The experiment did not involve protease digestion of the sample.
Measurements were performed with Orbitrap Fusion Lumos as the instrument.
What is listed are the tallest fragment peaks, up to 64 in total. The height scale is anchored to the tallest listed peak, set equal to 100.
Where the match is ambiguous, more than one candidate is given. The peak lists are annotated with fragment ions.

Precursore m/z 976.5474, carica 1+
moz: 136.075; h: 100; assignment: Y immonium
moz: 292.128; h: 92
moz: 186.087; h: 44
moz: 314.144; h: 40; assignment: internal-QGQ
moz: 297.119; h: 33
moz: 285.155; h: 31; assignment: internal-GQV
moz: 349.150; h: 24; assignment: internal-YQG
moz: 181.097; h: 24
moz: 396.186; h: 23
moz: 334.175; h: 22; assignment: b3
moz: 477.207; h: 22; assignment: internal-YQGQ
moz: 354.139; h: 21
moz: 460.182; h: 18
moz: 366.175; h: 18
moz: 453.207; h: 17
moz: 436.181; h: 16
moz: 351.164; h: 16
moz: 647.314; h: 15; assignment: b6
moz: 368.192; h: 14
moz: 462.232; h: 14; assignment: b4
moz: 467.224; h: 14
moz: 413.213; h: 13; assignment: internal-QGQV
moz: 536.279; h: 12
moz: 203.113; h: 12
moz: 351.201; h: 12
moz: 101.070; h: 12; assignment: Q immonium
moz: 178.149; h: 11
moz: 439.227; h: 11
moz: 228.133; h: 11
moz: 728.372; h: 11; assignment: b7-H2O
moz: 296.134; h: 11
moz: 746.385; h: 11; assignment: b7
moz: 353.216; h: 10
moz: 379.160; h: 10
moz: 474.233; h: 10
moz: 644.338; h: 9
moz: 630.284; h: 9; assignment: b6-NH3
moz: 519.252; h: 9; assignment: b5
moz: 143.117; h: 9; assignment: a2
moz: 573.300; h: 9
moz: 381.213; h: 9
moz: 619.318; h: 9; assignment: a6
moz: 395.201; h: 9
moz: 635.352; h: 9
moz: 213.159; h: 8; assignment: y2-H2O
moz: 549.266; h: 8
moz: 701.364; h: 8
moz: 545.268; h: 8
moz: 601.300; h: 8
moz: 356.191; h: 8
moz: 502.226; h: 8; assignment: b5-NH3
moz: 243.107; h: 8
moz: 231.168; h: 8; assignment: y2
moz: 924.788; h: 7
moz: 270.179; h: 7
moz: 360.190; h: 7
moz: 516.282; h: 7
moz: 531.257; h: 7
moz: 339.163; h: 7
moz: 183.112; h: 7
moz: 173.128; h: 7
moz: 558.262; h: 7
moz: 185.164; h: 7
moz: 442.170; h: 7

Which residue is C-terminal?
Valine, V.

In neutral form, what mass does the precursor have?
975.540 Da, calculated as (m/z − 1.00728) × 1.

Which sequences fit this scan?
GLYQGQVLV (firm)